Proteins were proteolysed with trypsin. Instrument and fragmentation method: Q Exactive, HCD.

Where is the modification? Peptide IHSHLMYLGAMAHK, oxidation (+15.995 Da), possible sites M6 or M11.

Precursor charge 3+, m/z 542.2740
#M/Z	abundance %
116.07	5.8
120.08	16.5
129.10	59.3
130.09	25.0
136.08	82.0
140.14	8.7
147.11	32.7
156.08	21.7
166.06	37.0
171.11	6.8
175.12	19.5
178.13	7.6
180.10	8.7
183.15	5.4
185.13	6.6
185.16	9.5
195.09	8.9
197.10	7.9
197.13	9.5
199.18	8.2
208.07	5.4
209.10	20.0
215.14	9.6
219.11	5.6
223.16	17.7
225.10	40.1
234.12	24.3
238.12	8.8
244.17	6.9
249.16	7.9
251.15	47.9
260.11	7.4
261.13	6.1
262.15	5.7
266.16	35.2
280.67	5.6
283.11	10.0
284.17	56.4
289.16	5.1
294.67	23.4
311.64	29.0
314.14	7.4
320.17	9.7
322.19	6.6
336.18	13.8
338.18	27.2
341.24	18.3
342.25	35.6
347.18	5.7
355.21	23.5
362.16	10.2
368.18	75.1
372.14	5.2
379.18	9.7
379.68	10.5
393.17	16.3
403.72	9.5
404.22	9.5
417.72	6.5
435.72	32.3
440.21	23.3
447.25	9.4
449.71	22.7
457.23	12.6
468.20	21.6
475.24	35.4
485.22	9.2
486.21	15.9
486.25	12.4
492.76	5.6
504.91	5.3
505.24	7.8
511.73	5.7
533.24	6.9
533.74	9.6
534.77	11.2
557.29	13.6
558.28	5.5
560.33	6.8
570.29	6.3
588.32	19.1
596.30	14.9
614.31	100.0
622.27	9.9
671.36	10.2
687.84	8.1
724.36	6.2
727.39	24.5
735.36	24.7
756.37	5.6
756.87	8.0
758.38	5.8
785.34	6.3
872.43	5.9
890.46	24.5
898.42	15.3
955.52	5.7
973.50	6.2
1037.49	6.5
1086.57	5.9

Placement on M6 fits b6(2+) at 368.18, y6 at 614.31 and b6 at 735.36; placement on M11 does not. Localized to M6: IHSHLM(+15.99)YLGAMAHK.

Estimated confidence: 0.99
Assigned peaks: 129.10 (y1-H2O), 130.09 (y1-NH3), 136.08 (Y immonium), 147.11 (y1), 171.11 (LG internal), 197.10 (HS-CO internal), 209.10 (AH internal), 223.16 (a2), 225.10 (HS internal), 238.12 (b4(2+)), 251.15 (b2), 260.11 (GAM internal), 261.13 (LM(+15.99) internal), 266.16 (y2-H2O), 284.17 (y2), 294.67 (b5(2+)), 320.17 (b3-H2O), 338.18 (b3), 355.21 (y3), 362.16 (HSH internal), 368.18 (b6(2+)), 447.25 (a4), 449.71 (b7(2+)), 457.23 (b4-H2O), 475.24 (b4), 485.22 (SHLM(+15.99) internal), 486.25 (y4), 534.77 (b9(2+)), 557.29 (y5), 560.33 (a5), 570.29 (b10(2+)), 588.32 (b5), 614.31 (y6), 671.36 (b6-CH4SO), 687.84 (y12(2+)), 724.36 (y13-CH4SO(2+)), 727.39 (y7), 735.36 (b6), 756.37 (y13(2+)), 756.87 (y13(2+) isotope), 890.46 (y8), 898.42 (b7), 973.50 (y9-CH4SO), 1037.49 (y9), 1086.57 (y10-CH4SO)